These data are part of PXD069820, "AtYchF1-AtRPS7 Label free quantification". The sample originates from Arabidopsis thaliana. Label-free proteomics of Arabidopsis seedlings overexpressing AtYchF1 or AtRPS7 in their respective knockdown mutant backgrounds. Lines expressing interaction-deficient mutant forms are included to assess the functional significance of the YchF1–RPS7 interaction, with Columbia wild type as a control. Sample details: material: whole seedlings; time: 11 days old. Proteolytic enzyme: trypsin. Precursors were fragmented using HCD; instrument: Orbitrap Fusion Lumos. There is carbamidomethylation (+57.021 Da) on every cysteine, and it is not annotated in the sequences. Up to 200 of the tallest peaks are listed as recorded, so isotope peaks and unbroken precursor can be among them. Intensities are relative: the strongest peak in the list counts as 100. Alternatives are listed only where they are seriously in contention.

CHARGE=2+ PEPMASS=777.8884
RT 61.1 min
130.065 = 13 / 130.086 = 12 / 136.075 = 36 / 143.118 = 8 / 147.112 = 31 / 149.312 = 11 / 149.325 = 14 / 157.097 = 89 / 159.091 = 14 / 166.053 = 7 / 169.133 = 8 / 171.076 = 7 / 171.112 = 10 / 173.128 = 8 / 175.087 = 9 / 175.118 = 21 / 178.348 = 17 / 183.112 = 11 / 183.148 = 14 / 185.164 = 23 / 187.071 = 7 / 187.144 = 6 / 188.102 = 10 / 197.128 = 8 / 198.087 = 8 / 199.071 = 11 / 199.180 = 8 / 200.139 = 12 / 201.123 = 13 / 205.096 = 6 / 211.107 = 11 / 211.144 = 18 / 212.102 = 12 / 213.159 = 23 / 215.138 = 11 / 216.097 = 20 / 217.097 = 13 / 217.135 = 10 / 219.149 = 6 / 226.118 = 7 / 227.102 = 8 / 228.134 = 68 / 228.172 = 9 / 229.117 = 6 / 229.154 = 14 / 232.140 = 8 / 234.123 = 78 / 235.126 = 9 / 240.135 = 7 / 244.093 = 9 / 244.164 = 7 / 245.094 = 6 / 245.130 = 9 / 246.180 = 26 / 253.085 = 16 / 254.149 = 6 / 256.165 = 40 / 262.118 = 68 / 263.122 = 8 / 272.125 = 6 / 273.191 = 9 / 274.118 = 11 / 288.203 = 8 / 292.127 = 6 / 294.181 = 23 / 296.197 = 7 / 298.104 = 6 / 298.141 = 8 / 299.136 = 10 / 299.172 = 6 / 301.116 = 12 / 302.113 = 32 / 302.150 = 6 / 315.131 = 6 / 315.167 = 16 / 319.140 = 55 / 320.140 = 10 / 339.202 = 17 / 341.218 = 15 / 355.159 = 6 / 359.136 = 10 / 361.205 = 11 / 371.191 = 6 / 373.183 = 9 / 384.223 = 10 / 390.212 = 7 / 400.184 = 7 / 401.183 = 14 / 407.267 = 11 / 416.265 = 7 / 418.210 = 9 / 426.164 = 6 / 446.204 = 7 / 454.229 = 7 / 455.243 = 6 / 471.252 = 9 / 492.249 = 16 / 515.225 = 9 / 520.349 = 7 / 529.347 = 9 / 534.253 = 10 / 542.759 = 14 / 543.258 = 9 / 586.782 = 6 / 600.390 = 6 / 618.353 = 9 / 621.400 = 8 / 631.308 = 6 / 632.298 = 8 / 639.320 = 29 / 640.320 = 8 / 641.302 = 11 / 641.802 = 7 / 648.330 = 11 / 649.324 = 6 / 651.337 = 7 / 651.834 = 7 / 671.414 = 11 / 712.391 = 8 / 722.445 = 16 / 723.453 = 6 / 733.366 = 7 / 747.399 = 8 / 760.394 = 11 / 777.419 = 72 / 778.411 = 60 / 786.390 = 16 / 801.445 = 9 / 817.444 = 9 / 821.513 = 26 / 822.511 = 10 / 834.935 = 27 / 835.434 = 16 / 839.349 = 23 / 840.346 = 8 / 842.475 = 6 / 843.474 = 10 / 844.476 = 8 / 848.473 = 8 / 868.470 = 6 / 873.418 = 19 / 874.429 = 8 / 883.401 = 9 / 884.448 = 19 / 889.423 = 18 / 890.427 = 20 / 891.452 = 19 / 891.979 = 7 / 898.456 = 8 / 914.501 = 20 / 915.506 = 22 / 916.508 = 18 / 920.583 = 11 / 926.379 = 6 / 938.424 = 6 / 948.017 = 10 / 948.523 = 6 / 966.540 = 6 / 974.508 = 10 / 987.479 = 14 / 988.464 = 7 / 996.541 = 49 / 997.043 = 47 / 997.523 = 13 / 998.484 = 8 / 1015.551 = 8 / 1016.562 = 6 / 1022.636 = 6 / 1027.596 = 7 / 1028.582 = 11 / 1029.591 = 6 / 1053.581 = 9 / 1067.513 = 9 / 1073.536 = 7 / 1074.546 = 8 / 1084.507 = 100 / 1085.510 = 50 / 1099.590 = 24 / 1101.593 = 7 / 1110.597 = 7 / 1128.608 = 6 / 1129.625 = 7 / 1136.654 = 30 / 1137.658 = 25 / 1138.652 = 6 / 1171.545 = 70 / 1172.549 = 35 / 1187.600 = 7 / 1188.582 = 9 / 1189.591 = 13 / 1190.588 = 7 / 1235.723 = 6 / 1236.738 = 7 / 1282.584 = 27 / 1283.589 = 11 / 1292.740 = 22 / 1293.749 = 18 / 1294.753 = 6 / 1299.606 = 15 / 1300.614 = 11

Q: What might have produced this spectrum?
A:
1. [Carbamyl]-LVQSPNSFFMDVK 90%

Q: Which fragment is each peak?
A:
ion	m/z
y_9	1084.507
b_1	157.097
y_10	1171.545
y_9 iso1	1085.510
b_2	256.165
y_10 iso1	1172.549
y_1	147.112
y_5	639.320
y_11-NH3	1282.584
y_2	246.180
y_7	873.418
y_4	492.249
VQS internal	315.167
y_6	786.390
y_11	1299.606
y_2-NH3	229.154
y_9 2+	542.759
y_1-NH3	130.086
y_11 iso1	1300.614
y_11-H2O 2+	641.302
y_3	361.205
y_11-NH3 iso1	1283.589
SPN internal	299.136
b_3	384.223
y_9-NH3 2+	534.253
a_2	228.172
b_4	471.252
y_9 2+ iso1	543.258
y_5 iso1	640.320
y_7 iso1	874.429
b_8-H2O	898.456
PNSF internal	446.204
b_4-NH3	454.229
y_11-H2O 2+ iso1	641.802

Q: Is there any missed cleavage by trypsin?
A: No site was missed.

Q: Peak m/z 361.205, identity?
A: m/z 361.205 is labelled y_3, which refers to the last 3 residues (DVK), charge 1+.

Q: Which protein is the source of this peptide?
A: Small ribosomal subunit protein eS27z (RPS27A, O64650), residues 26 to 38 (shared; other genes: 3).

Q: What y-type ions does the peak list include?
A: y1, y2, y3, y4, y5, y6, y7, y9, y10 and y11.